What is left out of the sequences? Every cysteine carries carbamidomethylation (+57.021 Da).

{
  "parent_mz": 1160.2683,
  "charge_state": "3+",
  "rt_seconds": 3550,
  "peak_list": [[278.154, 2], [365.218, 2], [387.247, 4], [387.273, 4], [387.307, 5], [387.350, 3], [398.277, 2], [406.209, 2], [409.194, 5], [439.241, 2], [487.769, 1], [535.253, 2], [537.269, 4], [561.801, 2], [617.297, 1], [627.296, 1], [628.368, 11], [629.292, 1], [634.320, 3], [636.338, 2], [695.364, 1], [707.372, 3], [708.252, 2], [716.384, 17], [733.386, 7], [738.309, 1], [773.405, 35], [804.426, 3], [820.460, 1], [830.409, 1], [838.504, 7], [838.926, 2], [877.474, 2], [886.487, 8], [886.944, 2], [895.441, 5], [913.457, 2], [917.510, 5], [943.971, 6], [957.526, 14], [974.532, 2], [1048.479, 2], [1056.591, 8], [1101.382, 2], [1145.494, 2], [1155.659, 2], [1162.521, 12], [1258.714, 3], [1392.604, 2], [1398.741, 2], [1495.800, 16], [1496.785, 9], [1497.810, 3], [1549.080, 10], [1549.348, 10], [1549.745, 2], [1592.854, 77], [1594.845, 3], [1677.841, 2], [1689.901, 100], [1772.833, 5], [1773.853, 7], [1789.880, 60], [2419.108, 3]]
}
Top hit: KGLVTEPLKEYCEQNPPPNEVVAIGPPIMMK (high)
Modifications: only the fixed ones | Chemical formula: C155H252N38O46S3 | Explained intensity: 76% | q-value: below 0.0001 | Source protein: Sulfide dehydrogenase subunit beta (sudB, A0A0B7GTU7)
Marked peaks: y2 at 278.154 | internal-IGPP at 365.218 | b4 at 398.277 | internal-NPPP at 406.209 | y3 at 409.194 | internal-PPIM at 439.241 | internal-PPPNE at 535.253 | internal-PPNEV at 537.269 | b6 at 628.368 | internal-PPPNEV at 634.320 | internal-PPNEVV at 636.338 | y6 at 716.384 | y7 at 773.405 | b8 at 838.504 | y8 at 886.487 | b15++ at 895.441 | b16++ at 943.971 | y9 at 957.526 | y10 at 1056.591 | y11 at 1155.659 | b11 at 1258.714 | y13 at 1398.741 | y14 at 1495.800 | y15 at 1592.854 | y16 at 1689.901 | b15-NH3 at 1772.833 | b15 at 1789.880

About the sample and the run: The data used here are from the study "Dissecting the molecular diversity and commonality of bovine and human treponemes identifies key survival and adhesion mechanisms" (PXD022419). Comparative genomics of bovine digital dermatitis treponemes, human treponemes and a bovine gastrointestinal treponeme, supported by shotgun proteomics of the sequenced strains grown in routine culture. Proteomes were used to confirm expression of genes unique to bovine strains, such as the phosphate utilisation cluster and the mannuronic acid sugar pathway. Experimental condition: organism: Treponema phagedenis; material: cell pellet. The enzyme used for digestion was trypsin. Acquisition instrument: Q Exactive.